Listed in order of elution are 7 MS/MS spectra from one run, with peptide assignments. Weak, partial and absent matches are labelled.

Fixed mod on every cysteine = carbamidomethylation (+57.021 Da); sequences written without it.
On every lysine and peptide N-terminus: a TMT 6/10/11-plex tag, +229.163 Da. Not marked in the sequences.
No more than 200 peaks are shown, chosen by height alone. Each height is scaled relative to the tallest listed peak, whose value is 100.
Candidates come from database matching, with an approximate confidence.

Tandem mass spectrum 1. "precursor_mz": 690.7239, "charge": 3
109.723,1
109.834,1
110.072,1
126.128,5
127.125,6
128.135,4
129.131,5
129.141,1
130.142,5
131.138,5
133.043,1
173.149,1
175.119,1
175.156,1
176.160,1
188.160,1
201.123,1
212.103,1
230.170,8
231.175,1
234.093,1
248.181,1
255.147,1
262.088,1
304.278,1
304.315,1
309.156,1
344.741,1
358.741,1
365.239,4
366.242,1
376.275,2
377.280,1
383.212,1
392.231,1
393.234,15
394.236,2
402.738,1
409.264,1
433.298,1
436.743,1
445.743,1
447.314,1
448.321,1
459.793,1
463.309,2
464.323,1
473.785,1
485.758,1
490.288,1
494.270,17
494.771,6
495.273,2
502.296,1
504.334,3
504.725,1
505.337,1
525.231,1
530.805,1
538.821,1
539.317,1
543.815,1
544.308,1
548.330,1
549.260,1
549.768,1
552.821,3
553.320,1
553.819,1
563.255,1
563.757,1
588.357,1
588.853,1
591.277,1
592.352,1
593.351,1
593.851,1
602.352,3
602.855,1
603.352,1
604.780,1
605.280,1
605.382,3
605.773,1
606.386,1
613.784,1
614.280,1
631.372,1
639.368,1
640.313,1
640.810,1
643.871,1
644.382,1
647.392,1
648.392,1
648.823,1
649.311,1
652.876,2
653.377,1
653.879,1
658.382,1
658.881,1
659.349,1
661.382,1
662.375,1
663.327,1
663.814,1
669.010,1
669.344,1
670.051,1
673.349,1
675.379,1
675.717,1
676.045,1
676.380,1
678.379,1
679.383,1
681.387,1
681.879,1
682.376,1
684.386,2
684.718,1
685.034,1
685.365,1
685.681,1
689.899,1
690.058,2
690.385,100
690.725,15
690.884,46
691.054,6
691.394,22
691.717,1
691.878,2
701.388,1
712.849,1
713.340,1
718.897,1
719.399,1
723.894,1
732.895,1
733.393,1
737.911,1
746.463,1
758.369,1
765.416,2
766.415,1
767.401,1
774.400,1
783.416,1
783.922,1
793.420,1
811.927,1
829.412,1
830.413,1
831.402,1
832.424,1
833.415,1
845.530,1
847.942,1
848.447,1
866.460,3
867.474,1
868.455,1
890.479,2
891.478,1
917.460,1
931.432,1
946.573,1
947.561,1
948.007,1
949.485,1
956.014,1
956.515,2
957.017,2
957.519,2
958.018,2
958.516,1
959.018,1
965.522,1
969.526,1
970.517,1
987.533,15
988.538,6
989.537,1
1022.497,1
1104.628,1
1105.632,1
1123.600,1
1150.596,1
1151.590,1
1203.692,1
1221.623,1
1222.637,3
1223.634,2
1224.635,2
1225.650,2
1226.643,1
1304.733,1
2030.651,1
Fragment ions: 376.275 y1 +K | 447.314 y2 +A | 504.334 y3 +G | 605.382 y4 +T | 765.416 y5 +C | 383.212 y5(2+) | 866.460 y6 +T | 965.522 y7 +V | 1123.600 y9 +GT | 358.741 b2(2+) +KE | 409.264 b3(2+) +T | 946.573 b4 +E | 473.785 b4(2+) | 502.296 b5(2+) +G | 1104.628 b6 +T | 552.821 b6(2+) | 1203.692 b7 +V | 602.352 b7(2+) | 1304.733 b8 +T | 652.876 b8(2+) | 732.895 b9(2+) +C | 783.416 b10(2+) +T | 811.927 b11(2+) +G | 588.357 y4-17 | 848.447 y6-18 | 543.815 b6-18(2+) | 544.308 b6-17(2+) | 593.351 b7-18(2+) | 643.871 b8-18(2+) | 723.894 b9-18(2+) | 774.400 b10-18(2+) | 684.386 precursor-18(3+) | 690.385 precursor(3+) | 133.043 imm. C(cam) | 230.170 tag ion | 126.128 tag reporter | 127.125 tag reporter | 128.135 tag reporter | 129.131 tag reporter | 129.141 tag reporter | 130.142 tag reporter | 131.138 tag reporter | 231.175 tag ion isotope | 377.280 y1 isotope | 448.321 y2 isotope | 505.337 y3 isotope | 553.320 b6(2+) isotope | 553.819 b6(2+) 2nd isotope | 593.851 b7-18(2+) isotope | 602.855 b7(2+) isotope | 603.352 b7(2+) 2nd isotope | 606.386 y4 isotope | 653.377 b8(2+) isotope | 653.879 b8(2+) 2nd isotope | 684.718 precursor-18(3+) isotope | 690.725 precursor(3+) isotope | 691.054 precursor(3+) 2nd isotope | 733.393 b9(2+) isotope | 766.415 y5 isotope | 783.922 b10(2+) isotope | 1105.632 b6 isotope
Plausible peptides:
1. KETEGTVTCTGAK picked at isotope +1, probability 99%
Protein's organism: Rattus norvegicus

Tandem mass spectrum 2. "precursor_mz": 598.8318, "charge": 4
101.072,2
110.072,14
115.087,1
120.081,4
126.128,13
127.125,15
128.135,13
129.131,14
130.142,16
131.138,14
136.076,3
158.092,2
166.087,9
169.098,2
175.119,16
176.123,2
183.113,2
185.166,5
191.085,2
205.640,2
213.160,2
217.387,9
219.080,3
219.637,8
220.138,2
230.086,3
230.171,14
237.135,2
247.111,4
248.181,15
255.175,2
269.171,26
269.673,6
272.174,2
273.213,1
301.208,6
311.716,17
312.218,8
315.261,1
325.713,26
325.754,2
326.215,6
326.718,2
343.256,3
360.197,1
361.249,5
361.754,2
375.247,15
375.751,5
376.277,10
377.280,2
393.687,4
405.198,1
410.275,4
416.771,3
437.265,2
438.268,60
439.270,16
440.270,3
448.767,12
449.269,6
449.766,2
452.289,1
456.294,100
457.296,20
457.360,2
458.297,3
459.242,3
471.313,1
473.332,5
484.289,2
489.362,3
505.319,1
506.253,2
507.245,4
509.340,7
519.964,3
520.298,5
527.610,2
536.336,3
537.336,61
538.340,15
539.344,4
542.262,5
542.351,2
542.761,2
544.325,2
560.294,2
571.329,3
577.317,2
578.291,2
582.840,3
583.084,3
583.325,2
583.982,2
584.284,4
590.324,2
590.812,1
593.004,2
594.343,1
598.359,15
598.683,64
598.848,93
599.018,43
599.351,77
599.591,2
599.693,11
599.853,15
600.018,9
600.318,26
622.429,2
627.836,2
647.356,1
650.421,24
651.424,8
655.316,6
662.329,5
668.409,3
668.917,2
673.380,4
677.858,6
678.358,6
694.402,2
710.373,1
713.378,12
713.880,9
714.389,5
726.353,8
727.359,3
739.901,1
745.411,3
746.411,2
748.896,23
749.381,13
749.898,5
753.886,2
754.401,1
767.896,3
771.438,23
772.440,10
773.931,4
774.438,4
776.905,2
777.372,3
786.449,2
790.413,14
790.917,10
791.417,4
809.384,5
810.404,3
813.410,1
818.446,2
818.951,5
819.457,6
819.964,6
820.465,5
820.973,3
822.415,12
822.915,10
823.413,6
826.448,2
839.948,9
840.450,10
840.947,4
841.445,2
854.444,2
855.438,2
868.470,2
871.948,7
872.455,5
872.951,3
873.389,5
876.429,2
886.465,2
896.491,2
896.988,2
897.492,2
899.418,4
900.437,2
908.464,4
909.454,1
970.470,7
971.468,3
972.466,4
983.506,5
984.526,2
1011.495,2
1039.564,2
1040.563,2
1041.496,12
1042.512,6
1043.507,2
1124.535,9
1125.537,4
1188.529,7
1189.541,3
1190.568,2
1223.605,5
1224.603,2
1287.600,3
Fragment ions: 175.119 y1 +R | 456.294 y4 +PAL | 771.438 y7 +SID | 886.465 y8 +N[Deamidated] | 677.858 y12(2+) | 713.378 y13(2+) +A | 748.896 y14(2+) +A | 822.415 y15(2+) +M[Oxidation] | 871.948 y16(2+) +V | 301.208 b1 +A | 438.268 b2 +H | 219.637 b2(2+) | 537.336 b3 +V | 269.171 b3(2+) | 650.421 b4 +I | 325.713 b4(2+) | 375.247 b5(2+) +V | 448.767 b6(2+) +M[Oxidation] | 484.289 b7(2+) +A | 158.092 y1-17 | 790.413 y15-64(2+) | 813.410 y15-18(2+) | 839.948 y16-64(2+) | 745.411 b12-17(2+) | 273.213 a1 | 410.275 a2 | 509.340 a3 | 622.429 a4 | 169.098 internal PA | 185.166 internal VI-28 | 191.085 internal M[Oxidation]A-28 | 213.160 internal VI | 219.080 internal M[Oxidation]A | 237.135 internal HV | 247.111 internal VM[Oxidation] | 360.197 internal IVM[Oxidation] | 110.072 imm. H | 230.171 tag ion | 126.128 tag reporter | 127.125 tag reporter | 128.135 tag reporter | 129.131 tag reporter | 130.142 tag reporter | 131.138 tag reporter | 176.123 y1 isotope | 220.138 b2(2+) isotope | 269.673 b3(2+) isotope | 326.215 b4(2+) isotope | 326.718 b4(2+) 2nd isotope | 375.751 b5(2+) isotope | 439.270 b2 isotope | 440.270 b2 2nd isotope | 449.269 b6(2+) isotope | 449.766 b6(2+) 2nd isotope | 457.296 y4 isotope | 458.297 y4 2nd isotope | 538.340 b3 isotope | 539.344 b3 2nd isotope | 651.424 b4 isotope | 678.358 y12(2+) isotope | 713.880 y13(2+) isotope | 772.440 y7 isotope | 790.917 y15-64(2+) isotope | 791.417 y15-64(2+) 2nd isotope | 822.915 y15(2+) isotope | 823.413 y15(2+) 2nd isotope | 840.450 y16-64(2+) isotope | 840.947 y16-64(2+) 2nd isotope | 841.445 y16-64(2+) 3rd isotope | 872.455 y16(2+) isotope | 872.951 y16(2+) 2nd isotope
Plausible peptides:
1. AHVIVM[Oxidation]AATNRPN[Deamidated]SIDPALR, probability 90%
2. AHVIVM[Oxidation]AATN[Deamidated]RPNSIDPALR, probability 5%
Too few site-determining ions to place the modification firmly.
Precursor mass error: +3.6 ppm
Protein's organism: Rattus norvegicus

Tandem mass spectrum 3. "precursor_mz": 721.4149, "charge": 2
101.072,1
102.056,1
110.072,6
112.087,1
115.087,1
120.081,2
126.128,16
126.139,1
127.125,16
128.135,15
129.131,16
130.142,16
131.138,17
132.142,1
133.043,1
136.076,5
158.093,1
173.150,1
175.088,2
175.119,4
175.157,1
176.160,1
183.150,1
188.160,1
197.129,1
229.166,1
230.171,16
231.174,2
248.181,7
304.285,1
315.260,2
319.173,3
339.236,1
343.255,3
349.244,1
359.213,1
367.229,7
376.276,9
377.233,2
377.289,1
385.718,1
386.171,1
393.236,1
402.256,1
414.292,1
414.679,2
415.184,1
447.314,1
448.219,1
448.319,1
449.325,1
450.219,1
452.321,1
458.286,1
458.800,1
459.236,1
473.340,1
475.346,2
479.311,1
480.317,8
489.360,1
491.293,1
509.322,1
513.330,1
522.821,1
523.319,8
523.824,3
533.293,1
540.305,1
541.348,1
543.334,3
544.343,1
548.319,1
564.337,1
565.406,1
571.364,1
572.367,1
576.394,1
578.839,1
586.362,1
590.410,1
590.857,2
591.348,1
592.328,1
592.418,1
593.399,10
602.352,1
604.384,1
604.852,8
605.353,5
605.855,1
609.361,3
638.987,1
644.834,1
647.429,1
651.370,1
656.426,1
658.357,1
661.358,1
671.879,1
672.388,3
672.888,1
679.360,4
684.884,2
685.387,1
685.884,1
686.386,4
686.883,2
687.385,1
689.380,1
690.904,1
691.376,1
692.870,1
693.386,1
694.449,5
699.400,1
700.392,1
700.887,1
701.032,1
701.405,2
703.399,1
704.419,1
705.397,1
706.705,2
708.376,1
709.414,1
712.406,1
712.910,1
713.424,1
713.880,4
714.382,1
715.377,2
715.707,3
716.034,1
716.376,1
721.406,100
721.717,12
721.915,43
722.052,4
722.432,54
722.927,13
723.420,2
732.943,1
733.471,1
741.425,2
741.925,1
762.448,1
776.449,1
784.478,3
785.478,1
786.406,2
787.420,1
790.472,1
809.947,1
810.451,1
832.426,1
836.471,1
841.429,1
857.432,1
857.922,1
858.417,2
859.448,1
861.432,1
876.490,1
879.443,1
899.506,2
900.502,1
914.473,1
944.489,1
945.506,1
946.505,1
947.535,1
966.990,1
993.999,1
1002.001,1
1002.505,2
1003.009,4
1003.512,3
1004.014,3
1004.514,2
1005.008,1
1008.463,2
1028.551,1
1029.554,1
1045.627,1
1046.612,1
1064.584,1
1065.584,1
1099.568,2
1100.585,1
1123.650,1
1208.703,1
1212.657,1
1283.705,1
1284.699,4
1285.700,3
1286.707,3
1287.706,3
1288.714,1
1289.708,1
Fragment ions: 175.119 y1 +R | 319.173 y3 +GS | 448.219 y4 +Q[Deamidated] | 658.357 y6 +PI | 786.406 y8 +GA | 899.506 y9 +I | 1028.551 y10 +E | 1099.568 y11 +A | 343.255 b1 +L | 414.292 b2 +A | 543.334 b3 +E | 656.426 b4 +I | 784.478 b6 +GA | 1123.650 b9 +PIQ[Deamidated] | 158.093 y1-17 | 315.260 a1 | 712.406 precursor-18(2+) | 712.910 precursor-17(2+) | 102.056 imm. E | 112.087 imm. R-17 | 230.171 tag ion | 126.128 tag reporter | 127.125 tag reporter | 128.135 tag reporter | 129.131 tag reporter | 130.142 tag reporter | 131.138 tag reporter | 132.142 tag reporter isotope | 231.174 tag ion isotope | 785.478 b6 isotope | 900.502 y9 isotope | 1029.554 y10 isotope
Plausible peptides:
1. LAEIGAPIQ[Deamidated]GSR, probability 70%
2. something unlisted, probability 30%

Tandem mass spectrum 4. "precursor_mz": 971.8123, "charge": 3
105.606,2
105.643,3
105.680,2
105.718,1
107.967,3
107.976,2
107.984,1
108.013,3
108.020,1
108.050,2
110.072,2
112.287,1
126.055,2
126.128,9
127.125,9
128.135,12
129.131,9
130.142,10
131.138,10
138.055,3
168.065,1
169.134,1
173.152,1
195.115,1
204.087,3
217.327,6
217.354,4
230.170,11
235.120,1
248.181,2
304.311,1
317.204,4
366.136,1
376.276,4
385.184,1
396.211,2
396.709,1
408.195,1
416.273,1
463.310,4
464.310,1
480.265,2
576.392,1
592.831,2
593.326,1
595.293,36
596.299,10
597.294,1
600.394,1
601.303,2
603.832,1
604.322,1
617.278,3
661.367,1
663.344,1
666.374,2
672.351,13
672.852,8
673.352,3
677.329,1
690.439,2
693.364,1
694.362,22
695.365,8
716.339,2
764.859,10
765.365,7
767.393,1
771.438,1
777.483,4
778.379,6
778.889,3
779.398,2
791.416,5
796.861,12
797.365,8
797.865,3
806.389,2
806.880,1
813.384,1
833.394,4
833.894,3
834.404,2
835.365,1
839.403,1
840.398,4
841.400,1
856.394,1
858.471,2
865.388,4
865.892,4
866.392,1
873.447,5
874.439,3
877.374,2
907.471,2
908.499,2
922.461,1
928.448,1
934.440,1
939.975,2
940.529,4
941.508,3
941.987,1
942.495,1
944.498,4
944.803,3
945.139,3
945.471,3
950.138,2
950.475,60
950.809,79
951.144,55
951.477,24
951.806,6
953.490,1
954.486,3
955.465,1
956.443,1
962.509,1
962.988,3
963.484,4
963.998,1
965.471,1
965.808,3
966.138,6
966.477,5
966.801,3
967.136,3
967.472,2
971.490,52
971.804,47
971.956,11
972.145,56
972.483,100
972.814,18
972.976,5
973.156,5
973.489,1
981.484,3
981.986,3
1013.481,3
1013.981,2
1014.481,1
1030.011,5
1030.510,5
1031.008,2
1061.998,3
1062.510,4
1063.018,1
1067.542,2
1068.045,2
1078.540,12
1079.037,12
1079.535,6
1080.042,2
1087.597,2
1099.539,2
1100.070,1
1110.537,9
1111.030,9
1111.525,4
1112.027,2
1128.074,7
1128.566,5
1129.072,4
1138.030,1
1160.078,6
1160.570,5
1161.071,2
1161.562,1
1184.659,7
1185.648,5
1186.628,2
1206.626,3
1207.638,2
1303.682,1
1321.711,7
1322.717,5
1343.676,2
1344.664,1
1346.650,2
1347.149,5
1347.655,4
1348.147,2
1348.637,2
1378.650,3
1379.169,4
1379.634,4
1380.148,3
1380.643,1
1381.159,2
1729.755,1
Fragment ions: 376.276 y1 +K | 463.310 y2 +S | 576.392 y3 +I | 690.439 y4 +N | 940.529 y6 +YS | 1087.597 y7 +F | 1184.659 y8 +P | 592.831 y8(2+) | 1321.711 y9 +H | 661.367 y9(2+) | 778.379 y11(2+) +PD[Cation:Na] | 1013.481 y15(2+) | 1061.998 y16(2+) +P | 1110.537 y17(2+) +P | 1160.078 y18(2+) +V | 317.204 b1 +S | 480.265 b2 +Y | 595.293 b3 +D | 694.362 b4 +V | 791.416 b5 +P | 1729.755 b13 | 865.388 b13(2+) | 956.443 y14-17(2+) | 981.484 y15-64(2+) | 1030.011 y16-64(2+) | 1078.540 y17-64(2+) | 1128.074 y18-64(2+) | 856.394 b13-18(2+) | 950.475 precursor-64(3+) | 965.808 precursor-18(3+) | 966.138 precursor-17(3+) | 971.804 precursor(3+) | 408.195 internal PFY | 110.072 imm. H | 230.170 tag ion | 126.128 tag reporter | 127.125 tag reporter | 128.135 tag reporter | 129.131 tag reporter | 130.142 tag reporter | 131.138 tag reporter | 464.310 y2 isotope | 596.299 b3 isotope | 695.365 b4 isotope | 865.892 b13(2+) isotope | 866.392 b13(2+) 2nd isotope | 950.809 precursor-64(3+) isotope | 951.144 precursor-64(3+) 2nd isotope | 951.477 precursor-64(3+) 3rd isotope | 966.477 precursor-17(3+) isotope | 972.145 precursor(3+) isotope | 972.483 precursor(3+) 2nd isotope | 972.814 precursor(3+) 3rd isotope | 981.986 y15-64(2+) isotope | 1013.981 y15(2+) isotope | 1014.481 y15(2+) 2nd isotope | 1030.510 y16-64(2+) isotope | 1031.008 y16-64(2+) 2nd isotope | 1079.037 y17-64(2+) isotope | 1079.535 y17-64(2+) 2nd isotope | 1080.042 y17-64(2+) 3rd isotope | 1111.030 y17(2+) isotope | 1111.525 y17(2+) 2nd isotope | 1112.027 y17(2+) 3rd isotope | 1128.566 y18-64(2+) isotope | 1129.072 y18-64(2+) 2nd isotope | 1160.570 y18(2+) isotope | 1161.071 y18(2+) 2nd isotope | 1322.717 y9 isotope
Plausible peptides:
1. SYDVPPPPM[Oxidation]EPDHPFYSNISK and a sodium ion in place of a proton (+21.982 Da), position not fixed by the fragments, probability 65%
2. SYDVPPP[Oxidation]PMEPDHPFYSNISK with a sodium ion in place of a proton (+21.982 Da) (unlocalised), probability 10%
3. SYDVPPPP[Oxidation]MEPDHPFYSNISK plus a sodium ion in place of a proton (+21.982 Da), site not determined, probability 10%
4. something unlisted, probability 15%
Too few site-determining ions to place the modification firmly.
Protein's organism: Rattus norvegicus

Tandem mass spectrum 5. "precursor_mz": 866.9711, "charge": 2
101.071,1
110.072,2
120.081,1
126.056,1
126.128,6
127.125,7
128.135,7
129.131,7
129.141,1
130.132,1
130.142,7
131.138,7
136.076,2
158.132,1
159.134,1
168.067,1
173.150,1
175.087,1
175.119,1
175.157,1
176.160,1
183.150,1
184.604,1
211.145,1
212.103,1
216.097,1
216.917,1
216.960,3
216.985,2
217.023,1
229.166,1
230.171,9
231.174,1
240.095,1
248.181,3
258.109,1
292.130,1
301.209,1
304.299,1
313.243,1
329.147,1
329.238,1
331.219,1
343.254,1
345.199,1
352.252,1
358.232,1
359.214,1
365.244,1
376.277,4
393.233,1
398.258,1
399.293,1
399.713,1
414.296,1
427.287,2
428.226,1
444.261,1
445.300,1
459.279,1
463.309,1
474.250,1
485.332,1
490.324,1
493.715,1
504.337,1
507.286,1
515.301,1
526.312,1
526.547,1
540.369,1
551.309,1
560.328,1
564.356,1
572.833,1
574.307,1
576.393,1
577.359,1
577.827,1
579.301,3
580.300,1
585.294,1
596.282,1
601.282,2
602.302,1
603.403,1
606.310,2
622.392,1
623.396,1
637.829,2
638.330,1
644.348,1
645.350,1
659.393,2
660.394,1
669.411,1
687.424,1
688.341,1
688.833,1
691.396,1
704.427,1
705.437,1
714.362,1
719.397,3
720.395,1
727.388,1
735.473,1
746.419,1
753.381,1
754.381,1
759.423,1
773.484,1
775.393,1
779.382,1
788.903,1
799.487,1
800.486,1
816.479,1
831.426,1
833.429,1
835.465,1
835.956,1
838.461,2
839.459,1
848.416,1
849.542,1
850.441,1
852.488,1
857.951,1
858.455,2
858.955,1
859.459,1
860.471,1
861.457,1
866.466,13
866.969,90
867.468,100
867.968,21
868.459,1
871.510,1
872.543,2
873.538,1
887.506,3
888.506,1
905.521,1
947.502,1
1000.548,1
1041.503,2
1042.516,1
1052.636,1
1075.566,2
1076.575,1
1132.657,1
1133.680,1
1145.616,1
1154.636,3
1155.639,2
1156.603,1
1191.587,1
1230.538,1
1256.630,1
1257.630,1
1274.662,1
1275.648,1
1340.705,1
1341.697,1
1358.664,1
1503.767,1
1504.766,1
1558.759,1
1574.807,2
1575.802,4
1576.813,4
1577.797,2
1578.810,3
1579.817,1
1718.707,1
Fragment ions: 376.277 y1 +K | 490.324 y2 +N | 603.403 y3 +I | 849.542 y5 +VF | 1000.548 y6 +E[Cation:Na] | 1154.636 y8 +PG | 577.827 y8(2+) | 1340.705 y10 +GE | 393.233 b1 +Y | 579.301 b3 +GE | 365.244 a1 | 551.309 a3 | 857.951 precursor-18(2+) | 858.455 precursor-17(2+) | 866.969 precursor(2+) | 120.081 imm. F | 136.076 imm. Y | 230.171 tag ion | 126.128 tag reporter | 127.125 tag reporter | 128.135 tag reporter | 129.131 tag reporter | 129.141 tag reporter | 130.132 tag reporter | 130.142 tag reporter | 131.138 tag reporter | 231.174 tag ion isotope | 580.300 b3 isotope | 858.955 precursor-17(2+) isotope | 859.459 precursor-17(2+) 2nd isotope | 867.468 precursor(2+) isotope | 867.968 precursor(2+) 2nd isotope | 1155.639 y8 isotope
Plausible peptides:
1. YGEPGEVFINK with a sodium ion in place of a proton (+21.982 Da); the site is not settled, probability 25%
2. something unlisted, probability 75%

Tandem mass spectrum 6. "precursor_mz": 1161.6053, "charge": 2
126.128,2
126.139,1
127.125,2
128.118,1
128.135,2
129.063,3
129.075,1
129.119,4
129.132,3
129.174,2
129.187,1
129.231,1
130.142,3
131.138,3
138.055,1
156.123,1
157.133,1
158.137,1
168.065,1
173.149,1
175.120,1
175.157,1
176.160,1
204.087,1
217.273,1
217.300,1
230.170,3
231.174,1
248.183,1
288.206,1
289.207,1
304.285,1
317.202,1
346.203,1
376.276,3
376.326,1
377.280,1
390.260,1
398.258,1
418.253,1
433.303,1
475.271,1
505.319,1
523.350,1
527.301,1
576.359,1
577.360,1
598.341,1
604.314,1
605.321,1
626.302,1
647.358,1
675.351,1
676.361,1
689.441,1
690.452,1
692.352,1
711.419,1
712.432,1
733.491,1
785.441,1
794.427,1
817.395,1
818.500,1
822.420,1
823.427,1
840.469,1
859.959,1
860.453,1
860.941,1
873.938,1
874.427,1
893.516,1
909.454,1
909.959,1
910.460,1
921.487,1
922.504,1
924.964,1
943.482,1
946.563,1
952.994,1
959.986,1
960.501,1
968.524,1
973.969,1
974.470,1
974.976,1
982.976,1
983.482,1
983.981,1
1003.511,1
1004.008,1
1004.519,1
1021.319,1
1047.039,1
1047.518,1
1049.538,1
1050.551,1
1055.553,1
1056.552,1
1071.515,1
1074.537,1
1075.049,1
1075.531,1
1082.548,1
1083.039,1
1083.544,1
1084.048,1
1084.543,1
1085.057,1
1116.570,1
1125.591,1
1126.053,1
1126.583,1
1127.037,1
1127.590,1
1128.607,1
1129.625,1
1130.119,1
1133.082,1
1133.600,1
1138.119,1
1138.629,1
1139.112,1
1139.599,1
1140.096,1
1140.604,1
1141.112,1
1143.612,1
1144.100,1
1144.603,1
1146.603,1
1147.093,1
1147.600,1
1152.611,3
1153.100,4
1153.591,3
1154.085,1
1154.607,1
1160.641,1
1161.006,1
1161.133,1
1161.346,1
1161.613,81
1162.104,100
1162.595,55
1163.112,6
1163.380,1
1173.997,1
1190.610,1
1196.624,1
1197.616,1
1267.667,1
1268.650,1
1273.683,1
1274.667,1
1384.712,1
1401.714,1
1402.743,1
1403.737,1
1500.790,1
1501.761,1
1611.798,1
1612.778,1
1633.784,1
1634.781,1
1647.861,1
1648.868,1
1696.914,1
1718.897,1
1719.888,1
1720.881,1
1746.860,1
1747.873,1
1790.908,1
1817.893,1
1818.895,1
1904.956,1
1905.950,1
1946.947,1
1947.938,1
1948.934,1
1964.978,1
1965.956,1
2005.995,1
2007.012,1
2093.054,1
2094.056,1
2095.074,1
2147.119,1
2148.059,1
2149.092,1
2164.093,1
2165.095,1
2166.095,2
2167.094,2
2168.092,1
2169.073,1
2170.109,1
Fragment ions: 376.276 y1 +K | 505.319 y2 +E | 576.359 y3 +A | 689.441 y4 +I | 840.469 y5 +E[Cation:Na] | 968.524 y6 +Q | 1055.553 y7 +S | 1126.583 y8 +A | 1273.683 y9 +F | 1401.714 y10 +Q | 1500.790 y11 +V | 1647.861 y12 +F | 1718.897 y13 +A | 859.959 y13(2+) | 1904.956 y15 +GE | 952.994 y15(2+) | 2005.995 y16 +T | 1003.511 y16(2+) | 317.202 b1 +S | 418.253 b2 +T | 475.271 b3 +G | 604.314 b4 +E | 675.351 b5 +A | 822.420 b6 +F | 921.487 b7 +V | 1049.538 b8 +Q | 1196.624 b9 +F | 1267.667 b10 +A | 1633.784 b13 +SQE[Cation:Na] | 1746.860 b14 +I | 1817.893 b15 +A | 1946.947 b16 +E | 1384.712 y10-17 | 692.352 y10-18(2+) | 390.260 a2 | 647.358 a5 | 794.427 a6 | 1152.611 precursor-18(2+) | 1161.613 precursor(2+) | 230.170 tag ion | 126.128 tag reporter | 127.125 tag reporter | 128.135 tag reporter | 129.132 tag reporter | 130.142 tag reporter | 131.138 tag reporter | 231.174 tag ion isotope | 377.280 y1 isotope | 577.360 y3 isotope | 605.321 b4 isotope | 823.427 b6 isotope | 1004.008 y16(2+) isotope | 1050.551 b8 isotope | 1056.552 y7 isotope | 1127.590 y8 isotope | 1634.781 b13 isotope | 1648.868 y12 isotope | 1719.888 y13 isotope | 1720.881 y13 2nd isotope | 1747.873 b14 isotope | 1818.895 b15 isotope | 1905.950 y15 isotope | 1947.938 b16 isotope | 1948.934 b16 2nd isotope | 2007.012 y16 isotope
Plausible peptides:
1. STGEAFVQFASQEIAEK plus a sodium ion in place of a proton (+21.982 Da), site not determined, probability 90%

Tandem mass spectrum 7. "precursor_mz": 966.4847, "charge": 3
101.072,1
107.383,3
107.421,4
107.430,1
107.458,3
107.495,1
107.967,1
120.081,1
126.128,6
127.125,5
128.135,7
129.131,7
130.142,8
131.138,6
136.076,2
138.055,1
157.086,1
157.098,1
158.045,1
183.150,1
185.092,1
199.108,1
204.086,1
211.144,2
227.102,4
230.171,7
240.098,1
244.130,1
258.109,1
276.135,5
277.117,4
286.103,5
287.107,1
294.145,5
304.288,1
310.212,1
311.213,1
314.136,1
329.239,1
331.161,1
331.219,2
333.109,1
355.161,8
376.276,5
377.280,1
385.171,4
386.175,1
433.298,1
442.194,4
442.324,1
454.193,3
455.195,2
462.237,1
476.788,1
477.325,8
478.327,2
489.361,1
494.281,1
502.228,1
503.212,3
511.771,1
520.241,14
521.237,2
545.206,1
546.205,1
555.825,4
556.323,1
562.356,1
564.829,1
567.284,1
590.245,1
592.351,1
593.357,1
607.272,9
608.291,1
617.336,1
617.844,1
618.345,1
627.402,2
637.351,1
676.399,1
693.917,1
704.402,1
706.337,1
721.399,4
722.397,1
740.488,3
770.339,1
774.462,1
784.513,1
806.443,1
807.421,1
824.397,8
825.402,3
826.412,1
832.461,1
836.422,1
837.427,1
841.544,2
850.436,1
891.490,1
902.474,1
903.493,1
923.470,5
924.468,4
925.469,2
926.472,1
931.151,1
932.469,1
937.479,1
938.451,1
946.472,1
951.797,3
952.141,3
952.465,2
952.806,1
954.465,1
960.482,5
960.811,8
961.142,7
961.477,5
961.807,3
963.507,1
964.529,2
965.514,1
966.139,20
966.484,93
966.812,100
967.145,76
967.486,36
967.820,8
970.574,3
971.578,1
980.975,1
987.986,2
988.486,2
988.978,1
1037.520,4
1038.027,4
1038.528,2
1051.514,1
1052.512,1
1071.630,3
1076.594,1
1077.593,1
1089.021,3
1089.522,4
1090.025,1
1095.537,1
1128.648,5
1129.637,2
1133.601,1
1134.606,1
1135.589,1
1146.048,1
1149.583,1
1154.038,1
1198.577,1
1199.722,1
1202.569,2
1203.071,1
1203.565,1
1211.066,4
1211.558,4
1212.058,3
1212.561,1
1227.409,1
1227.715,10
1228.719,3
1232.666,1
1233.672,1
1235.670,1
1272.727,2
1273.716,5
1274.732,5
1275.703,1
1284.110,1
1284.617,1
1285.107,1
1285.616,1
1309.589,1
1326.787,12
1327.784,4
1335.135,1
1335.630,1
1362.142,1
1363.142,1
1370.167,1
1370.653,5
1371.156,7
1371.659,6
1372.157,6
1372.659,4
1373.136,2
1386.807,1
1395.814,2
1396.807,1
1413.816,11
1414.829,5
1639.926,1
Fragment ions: none
Plausible peptides: none found

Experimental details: This sample is of Rattus norvegicus origin. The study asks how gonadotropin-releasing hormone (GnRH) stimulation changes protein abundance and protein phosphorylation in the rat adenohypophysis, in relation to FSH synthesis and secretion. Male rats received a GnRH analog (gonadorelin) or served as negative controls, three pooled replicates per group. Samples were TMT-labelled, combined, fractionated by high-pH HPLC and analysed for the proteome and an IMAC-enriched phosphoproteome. Sample conditions: material: adenohypophysis; multiplexed conditions: negative control and GnRH (gonadorelin) treated. Digested with trypsin. Instrument used: Q Exactive HF. Fragmentation used: HCD.